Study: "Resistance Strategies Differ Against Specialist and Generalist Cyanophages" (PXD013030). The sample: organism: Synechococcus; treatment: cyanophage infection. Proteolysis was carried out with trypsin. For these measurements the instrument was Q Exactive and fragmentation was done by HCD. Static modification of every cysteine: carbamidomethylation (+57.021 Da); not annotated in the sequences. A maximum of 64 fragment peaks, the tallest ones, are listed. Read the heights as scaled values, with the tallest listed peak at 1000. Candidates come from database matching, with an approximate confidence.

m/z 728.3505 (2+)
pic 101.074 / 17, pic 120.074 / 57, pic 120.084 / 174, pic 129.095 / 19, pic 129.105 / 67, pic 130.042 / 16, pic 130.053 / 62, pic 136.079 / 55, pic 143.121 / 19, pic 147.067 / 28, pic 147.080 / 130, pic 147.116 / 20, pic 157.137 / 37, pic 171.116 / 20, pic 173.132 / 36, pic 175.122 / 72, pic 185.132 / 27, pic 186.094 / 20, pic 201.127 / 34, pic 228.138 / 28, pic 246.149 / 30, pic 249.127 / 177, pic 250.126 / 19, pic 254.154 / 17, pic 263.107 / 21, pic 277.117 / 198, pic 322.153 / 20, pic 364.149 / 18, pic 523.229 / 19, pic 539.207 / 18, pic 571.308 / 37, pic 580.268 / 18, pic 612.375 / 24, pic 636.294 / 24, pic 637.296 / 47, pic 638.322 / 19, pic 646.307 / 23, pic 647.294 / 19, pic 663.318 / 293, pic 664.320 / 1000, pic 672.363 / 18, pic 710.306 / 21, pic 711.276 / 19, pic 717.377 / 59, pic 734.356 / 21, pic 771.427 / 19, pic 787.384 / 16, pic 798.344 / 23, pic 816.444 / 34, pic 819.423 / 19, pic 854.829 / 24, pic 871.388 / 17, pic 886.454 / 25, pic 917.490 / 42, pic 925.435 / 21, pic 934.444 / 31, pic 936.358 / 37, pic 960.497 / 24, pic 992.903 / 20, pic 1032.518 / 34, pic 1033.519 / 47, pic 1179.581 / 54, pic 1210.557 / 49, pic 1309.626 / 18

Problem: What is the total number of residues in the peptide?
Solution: Length: 12 residues.

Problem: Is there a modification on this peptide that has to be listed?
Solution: The answer is no.

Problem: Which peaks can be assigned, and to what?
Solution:
y6: 717.377
y7 +V: 816.444
y8 +T: 917.490
y9 +D: 1032.518
y10 +F: 1179.581
b2 +FE: 277.117
b4 +FD: 539.207
b10: 1210.557
b11 +V: 1309.626
b11-H2O^2: 646.307
internal-FDT: 364.149

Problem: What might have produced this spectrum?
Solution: FEFDTVDKLDVQ (prob. 99%)

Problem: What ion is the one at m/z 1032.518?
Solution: Ion y9 is the peak at m/z 1032.518: the last 9 residues (DTVDKLDVQ), charge 1+.

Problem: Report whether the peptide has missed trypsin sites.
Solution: 1, C-terminal to K8.

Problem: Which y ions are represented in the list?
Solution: y6, y7, y8, y9 and y10.